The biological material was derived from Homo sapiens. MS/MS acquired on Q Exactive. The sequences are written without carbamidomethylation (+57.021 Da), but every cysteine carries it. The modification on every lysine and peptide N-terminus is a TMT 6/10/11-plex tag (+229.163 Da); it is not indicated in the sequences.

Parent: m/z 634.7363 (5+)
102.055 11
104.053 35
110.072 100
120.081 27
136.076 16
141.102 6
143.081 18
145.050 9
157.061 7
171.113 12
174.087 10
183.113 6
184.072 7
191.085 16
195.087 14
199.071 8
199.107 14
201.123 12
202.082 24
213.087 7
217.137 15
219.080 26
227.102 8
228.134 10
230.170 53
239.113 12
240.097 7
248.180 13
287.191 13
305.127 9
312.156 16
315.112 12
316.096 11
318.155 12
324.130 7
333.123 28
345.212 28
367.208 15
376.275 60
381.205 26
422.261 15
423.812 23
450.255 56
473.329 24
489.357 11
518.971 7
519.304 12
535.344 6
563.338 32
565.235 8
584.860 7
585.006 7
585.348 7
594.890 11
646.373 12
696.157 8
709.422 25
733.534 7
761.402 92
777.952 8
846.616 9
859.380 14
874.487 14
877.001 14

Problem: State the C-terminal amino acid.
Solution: Lysine, K.

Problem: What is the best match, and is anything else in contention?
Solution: {"GYLT[Phospho]DLNSMIPTHGGDINDIKK": "high, 99%"}

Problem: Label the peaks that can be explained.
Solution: imm M at 104.053 | imm H at 110.072 | imm Y at 136.076 | internal-PT-CO at 171.113 | internal-NS-CO at 174.087 | internal-NS-H2O at 184.072 | internal-SM-CO at 191.085 | internal-HG at 195.087 | internal-PT at 199.107 | internal-NS at 202.082 | internal-SM at 219.080 | internal-LN at 228.134 | cleaved tag at 230.170 | internal-TH at 239.113 | b1 at 287.191 | internal-NSM-H2O at 315.112 | internal-NSM at 333.123 | y1 at 376.275 | a2 at 422.261 | y3²⁺ at 423.812 | b2 at 450.255 | y10³⁺ at 518.971 | y10³⁺ isotope at 519.304 | a3 at 535.344 | b3 at 563.338 | internal-PTHGGD at 565.235 | y12³⁺ at 585.006 | y12³⁺ isotope at 585.348 | y6²⁺ at 594.890 | b4-H3PO4 at 646.373 | y9²⁺ at 709.422 | y2 at 733.534 | b5-H3PO4 at 761.402 | y10²⁺ at 777.952 | y3 at 846.616 | b5 at 859.380 | b6-H3PO4 at 874.487 | y12²⁺ at 877.001

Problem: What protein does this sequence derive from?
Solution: Pre-mRNA-processing factor 6 (PRPF6, O94906), residues 272 to 293.